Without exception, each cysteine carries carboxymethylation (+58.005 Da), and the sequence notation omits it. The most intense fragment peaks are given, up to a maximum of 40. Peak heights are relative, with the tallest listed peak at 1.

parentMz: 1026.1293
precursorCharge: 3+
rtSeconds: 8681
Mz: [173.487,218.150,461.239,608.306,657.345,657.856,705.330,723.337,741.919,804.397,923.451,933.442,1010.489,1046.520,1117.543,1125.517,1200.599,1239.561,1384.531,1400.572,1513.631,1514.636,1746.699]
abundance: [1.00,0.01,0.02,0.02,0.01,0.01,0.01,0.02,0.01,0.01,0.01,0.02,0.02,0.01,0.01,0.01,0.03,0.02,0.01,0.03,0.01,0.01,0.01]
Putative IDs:
* AGQYDGLVELATICALCNDSSLDFNEAK | secure, 99%
Modified residues: only the fixed ones
Molecular formula: C130H202N32O50S2
Calculated mass: 3075.3689 Da
Explained intensity: 21%
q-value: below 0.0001
Measured neutral mass: 3075.366 Da
Fragment ions: 218.150: y2 | 461.239: y4 | 608.306: y5 | 705.330: b7 | 723.337: y6 | 804.397: b8 | 923.451: y8 | 933.442: b9 | 1010.489: y9 | 1046.520: b10 | 1117.543: b11 | 1125.517: y10 | 1200.599: b12-H2O | 1239.561: y11 | 1400.572: y12 | 1513.631: y13 | 1514.636: y13 13C

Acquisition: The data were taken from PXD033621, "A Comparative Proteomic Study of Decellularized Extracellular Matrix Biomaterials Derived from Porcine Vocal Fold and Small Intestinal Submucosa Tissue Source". The sample material stems from Sus scrofa. Conditions of this sample: material: vocal fold; treatment: native (not decellularized). Digest: trypsin. The mass spectrometer used for acquisition was Orbitrap Fusion.